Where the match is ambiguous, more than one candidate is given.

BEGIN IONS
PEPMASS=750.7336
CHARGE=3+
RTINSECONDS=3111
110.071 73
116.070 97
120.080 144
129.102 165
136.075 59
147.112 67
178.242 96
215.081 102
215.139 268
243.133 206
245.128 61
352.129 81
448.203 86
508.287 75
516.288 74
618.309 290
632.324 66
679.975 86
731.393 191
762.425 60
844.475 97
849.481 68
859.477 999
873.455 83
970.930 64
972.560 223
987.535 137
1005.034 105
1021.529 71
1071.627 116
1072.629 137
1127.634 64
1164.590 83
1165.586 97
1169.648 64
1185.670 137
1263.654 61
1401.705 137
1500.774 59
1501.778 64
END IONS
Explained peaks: y1 147.11 | y4 448.20 | y6 618.31 | y7 731.39 | y8 844.48 | y9 987.54 | y13 1401.71 | y14 1500.77 | b2 243.13 | b8 849.48 | b10 1021.53 | b11 1164.59 | b12 1263.65 | y1-H2O 129.10 | b14-H2O 1501.78 | a2 215.14 | immonium H 110.07 | b11 iso1 1165.59
Putative IDs:
1. IETGVIHVGDE[Methyl]VE[Methyl]LLGLGEDK, 0.90
Formula: C99H164N24O35; Monoisotopic mass: 2249.1791 Da; From protein: Elongation factor Tu (tuf, A0A2G9IHV0); Residues: 233-253

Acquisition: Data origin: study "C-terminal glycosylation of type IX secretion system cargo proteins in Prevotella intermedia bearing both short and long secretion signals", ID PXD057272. Sample origin: Prevotella intermedia ATCC 25611 = DSM 20706. Experimental condition: strain: ATCC 25611; medium: brain-heart infusion and tryptic soy broth with hemin, vitamin K and cysteine; time: 24 h growth. Protease: trypsin. Mass spectrometer used: Orbitrap Fusion Lumos.